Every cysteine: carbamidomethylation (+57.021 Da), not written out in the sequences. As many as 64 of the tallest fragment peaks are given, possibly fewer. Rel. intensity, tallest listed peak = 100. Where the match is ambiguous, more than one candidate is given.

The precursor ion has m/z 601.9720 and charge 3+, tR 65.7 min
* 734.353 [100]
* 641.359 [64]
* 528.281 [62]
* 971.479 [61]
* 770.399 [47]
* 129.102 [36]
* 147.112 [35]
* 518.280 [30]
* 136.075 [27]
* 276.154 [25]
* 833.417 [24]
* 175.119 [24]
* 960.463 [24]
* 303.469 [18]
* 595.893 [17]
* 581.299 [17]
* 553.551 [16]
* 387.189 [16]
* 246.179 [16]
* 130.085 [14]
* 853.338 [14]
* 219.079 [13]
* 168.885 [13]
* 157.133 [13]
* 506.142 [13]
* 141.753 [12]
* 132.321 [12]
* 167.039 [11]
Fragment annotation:
147.112 → y1 +K
276.154 → y2 +E
518.280 → y4 +IE
734.353 → y6 +SE
833.417 → y7 +V
641.359 → b5
770.399 → b6 +E
971.479 → b8 +SN
129.102 → y1-18
130.085 → y1-17
387.189 → y3-18
Possible identities:
1. RIEEIESNVSEIEEK | almost certain, 99%
Modifications: none; Precursor mass error: +2.4 ppm; Backbone bonds with an ion: 7 of 14; Source protein: ABC transporter ATP-binding protein (BATR1942_00495, A0ABM5LT88); Protein positions: 579-593; Species: Bacillus atrophaeus; Neutral mass: 1802.894 Da; Order taken from the database: R1-I5, S7-N8, S10-E11, I12-E13

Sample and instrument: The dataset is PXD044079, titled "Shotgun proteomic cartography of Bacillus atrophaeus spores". The sample analysed here came from Bacillus atrophaeus ATCC 9372. Experimental condition: strain: ATCC 9372; material: spores; extract: SDS-PAGE single band, trypsin digest. Protein digestion was performed with trypsin. Acquisition was done on Q Exactive HF.